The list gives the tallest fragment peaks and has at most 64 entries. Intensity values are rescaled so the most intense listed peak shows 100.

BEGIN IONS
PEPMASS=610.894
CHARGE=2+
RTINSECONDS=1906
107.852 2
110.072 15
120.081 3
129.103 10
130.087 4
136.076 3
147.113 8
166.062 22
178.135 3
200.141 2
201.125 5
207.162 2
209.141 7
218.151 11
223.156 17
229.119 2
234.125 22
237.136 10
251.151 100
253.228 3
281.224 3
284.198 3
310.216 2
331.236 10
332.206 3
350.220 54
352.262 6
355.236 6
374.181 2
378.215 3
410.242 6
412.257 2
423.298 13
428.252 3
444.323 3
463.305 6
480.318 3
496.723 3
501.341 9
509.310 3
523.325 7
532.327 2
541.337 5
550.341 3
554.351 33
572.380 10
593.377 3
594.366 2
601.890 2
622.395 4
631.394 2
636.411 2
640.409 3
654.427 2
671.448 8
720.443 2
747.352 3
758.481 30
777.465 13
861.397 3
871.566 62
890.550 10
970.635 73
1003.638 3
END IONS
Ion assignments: 147.11 y1, 218.15 y2, 331.24 y3, 444.32 y4, 501.34 y5, 572.38 y6, 671.45 y7, 758.48 y8, 871.57 y9, 970.64 y10, 554.35 y11²⁺, 251.15 b2, 350.22 b3, 463.31 b4, 550.34 b5, 720.44 b7, 777.47 b8, 890.55 b9, 1003.64 b10, 129.10 y1-H2O, 130.09 y1-NH3, 200.14 y2-H2O, 201.13 y2-NH3, 654.43 y7-NH3, 332.21 b3-H2O, 532.33 b5-H2O, 631.39 b6-H2O, 223.16 a2, 601.89 precursor-H2O²⁺, 209.14 int. HV-CO, 237.14 int. HV, 284.20 int. GLL, 355.24 int. AGLL, 110.07 imm H
Proposed peptide: LHVLSVAGLLAK
Probability: 0.99
Modifications: none; Bond coverage: 11 of 11; Protein: Ribose-phosphate pyrophosphokinase (prsA, Q72BQ9); Position in protein: 285-296; Organism: Nitratidesulfovibrio vulgaris; Observed mass: 1219.773 Da

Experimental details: The study's record names Nitratidesulfovibrio vulgaris str. Hildenborough and Methanococcus maripaludis S2. Experimental condition: material: whole cells; medium: CCMA medium, anaerobic, 37 °C; time: stationary phase. The protein sample was treated with trypsin for digestion. Note that the data were acquired on Orbitrap Exploris 480 with HCD fragmentation.